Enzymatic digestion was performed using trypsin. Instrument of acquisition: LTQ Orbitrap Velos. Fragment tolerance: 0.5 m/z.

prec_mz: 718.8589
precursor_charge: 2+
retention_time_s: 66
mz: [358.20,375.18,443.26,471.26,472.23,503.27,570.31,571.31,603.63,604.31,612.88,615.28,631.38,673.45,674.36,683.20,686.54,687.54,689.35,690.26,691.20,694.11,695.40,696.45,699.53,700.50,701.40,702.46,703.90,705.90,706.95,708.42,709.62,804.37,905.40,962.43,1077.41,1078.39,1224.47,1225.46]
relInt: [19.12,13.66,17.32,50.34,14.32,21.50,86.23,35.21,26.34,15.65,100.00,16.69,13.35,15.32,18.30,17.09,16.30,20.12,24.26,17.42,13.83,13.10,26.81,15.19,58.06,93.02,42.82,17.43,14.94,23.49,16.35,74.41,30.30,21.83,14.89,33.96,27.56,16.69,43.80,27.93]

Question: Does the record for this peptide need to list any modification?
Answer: No.

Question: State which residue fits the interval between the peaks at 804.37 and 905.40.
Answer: Subtraction gives 101.03, which matches the residue mass of threonine (T) (101.05).

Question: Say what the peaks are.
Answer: 375.18 (y3), 503.27 (y4), 689.35 (y5), 804.37 (y6), 905.40 (y7), 962.43 (y8), 1077.41 (y9), 1224.47 (y10), 612.88 (y10²⁺), 358.20 (y3-NH3), 615.28 (b6-H2O), 1078.39 (y9+i), 1225.46 (y10+i)

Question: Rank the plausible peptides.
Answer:
* IVFDGTDWQVTR - 99%

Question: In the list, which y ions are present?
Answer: y3, y4, y5, y6, y7, y8, y9 and y10.

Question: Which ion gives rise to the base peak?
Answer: The ion y10²⁺ accounts for m/z 612.88: the last 10 residues (FDGTDWQVTR), charge 2+.

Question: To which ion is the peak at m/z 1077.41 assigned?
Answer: The ion at m/z 1077.41 is y9, corresponding to the last 9 residues (DGTDWQVTR), charge 1+.

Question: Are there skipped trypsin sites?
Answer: Zero.